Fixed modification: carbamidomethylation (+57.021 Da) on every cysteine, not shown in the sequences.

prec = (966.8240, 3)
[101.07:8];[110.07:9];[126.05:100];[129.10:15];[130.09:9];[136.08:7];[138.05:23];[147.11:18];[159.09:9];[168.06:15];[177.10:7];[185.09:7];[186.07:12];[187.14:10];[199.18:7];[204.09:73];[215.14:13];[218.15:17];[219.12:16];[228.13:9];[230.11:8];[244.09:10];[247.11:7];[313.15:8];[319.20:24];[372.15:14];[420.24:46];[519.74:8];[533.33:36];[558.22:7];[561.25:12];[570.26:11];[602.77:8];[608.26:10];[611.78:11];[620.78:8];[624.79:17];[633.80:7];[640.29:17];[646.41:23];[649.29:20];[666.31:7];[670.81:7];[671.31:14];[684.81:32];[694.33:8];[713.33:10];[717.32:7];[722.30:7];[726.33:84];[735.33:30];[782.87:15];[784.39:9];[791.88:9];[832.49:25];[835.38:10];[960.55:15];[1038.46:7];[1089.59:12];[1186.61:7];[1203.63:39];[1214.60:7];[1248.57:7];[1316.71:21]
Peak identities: y(1) = 147.11 | y(2) = 218.15 | y(3) = 319.20 | y(4) = 420.24 | y(5) = 533.33 | y(6) = 646.41 | y(7) = 832.49 | y(8) = 960.55 | y(9) = 1089.59 | y(10) = 1203.63 | y(11) = 1316.71 | b(2) = 247.11 | b(5) = 608.26 | b(7) = 1038.46 | b(7)^2 = 519.74 | b(8)^2 = 570.26 | b(9)^2 = 620.78 | b(10)^2 = 649.29 | b(11)^2 = 684.81 | b(12)^2 = 735.33 | b(13)^2 = 791.88 | y(1)-18 = 129.10 | y(1)-17 = 130.09 | y(10)-17 = 1186.61 | b(8)-18^2 = 561.25 | b(9)-18^2 = 611.78 | b(10)-18^2 = 640.29 | b(12)-18^2 = 726.33 | b(13)-18^2 = 782.87 | a(2) = 219.12 | internal LT-28 = 187.14 | internal LT = 215.14 | internal IN = 228.13 | internal TGA = 230.11 | internal NE = 244.09 | internal NEQ = 372.15 | immonium Q = 101.07 | immonium H = 110.07 | immonium W = 159.09
Match: M[Oxidation]VSHHN[HexNAc]LTTGATLINEQWLLTTAK - weak; else M[Oxidation]VSHHNLT[HexNAc]TGATLINEQWLLTTAK - very weak
Positional isomers that this scan does not fully resolve.
Neutral mass: 2897.450 Da

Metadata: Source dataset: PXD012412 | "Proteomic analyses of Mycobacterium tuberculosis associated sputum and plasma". The study covers Mycobacterium tuberculosis and Homo sapiens. Experimental condition: extract: FASP tryptic digest. The digest was prepared with trypsin. The fragmentation method was HCD, and the measurements were made on Q Exactive.